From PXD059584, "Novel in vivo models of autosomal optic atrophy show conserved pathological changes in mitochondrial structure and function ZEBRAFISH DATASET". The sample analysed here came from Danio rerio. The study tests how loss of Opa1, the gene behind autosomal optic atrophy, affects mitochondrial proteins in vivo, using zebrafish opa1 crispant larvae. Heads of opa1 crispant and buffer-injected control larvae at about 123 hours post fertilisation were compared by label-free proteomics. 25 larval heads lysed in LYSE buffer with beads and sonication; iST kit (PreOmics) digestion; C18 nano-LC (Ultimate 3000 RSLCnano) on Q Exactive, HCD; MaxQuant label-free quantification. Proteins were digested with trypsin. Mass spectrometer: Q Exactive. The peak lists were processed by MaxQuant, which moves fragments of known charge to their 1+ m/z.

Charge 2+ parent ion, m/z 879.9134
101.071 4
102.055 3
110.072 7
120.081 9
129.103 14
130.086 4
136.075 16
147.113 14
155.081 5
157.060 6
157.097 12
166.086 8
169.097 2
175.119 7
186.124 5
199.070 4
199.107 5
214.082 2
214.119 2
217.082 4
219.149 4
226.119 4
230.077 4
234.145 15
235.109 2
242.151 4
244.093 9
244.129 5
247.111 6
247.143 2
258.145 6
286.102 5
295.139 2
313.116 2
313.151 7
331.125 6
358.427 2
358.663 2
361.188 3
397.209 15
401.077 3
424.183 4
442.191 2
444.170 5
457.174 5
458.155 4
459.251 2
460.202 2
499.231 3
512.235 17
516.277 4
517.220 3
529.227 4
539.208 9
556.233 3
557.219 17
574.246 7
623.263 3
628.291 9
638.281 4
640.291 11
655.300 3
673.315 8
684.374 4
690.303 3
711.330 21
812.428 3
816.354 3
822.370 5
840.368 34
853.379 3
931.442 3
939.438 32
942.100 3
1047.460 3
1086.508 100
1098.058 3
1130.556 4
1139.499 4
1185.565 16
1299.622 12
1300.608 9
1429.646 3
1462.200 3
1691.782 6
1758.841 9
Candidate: VGSSENVFVEAQDYSK - 99%
Modified residues: none; Calculated mass: 1757.8108 Da; Precursor error: +0.8 ppm; Intensity explained: 70%; From protein: Complement C3a.1 precursor (c3a.1, A0A8M1P7C1); Location: 34-49; Protein's organism: Danio rerio; Measured neutral mass: 1757.812 Da; Residues whose order the peaks leave open: V1-G2, S4-E5
Ion assignments: 1086.508 y9, 840.368 y7, 939.438 y8, 711.330 y6, 512.235 y4, 557.219 b6-NH3, 136.075 immonium Y, 1185.565 y10, 234.145 y2, 397.209 y3, 129.103 a2, 147.113 y1, 1299.622 y11, 157.097 b2, 640.291 y5, 120.081 immonium F, 244.093 int EN, 673.315 b7, 574.246 b6, 313.151 b4-H2O, 331.125 int SEN, 444.170 int EAQD, 244.129 b3, 186.124 int NV-CO, 822.370 y7-H2O, 217.082 int SE, 226.119 b3-H2O, 130.086 y1-NH3, 199.070 int SE-H2O, 219.149 int VF-CO, 101.071 immonium Q, 655.300 b7-H2O, 361.188 int NVF, 623.263 y5-NH3, 556.233 b6-H2O, 102.055 immonium E, 313.116 int SEN-H2O, 247.143 int VF, 442.191 b5-H2O, 214.119 int NV, 460.202 b5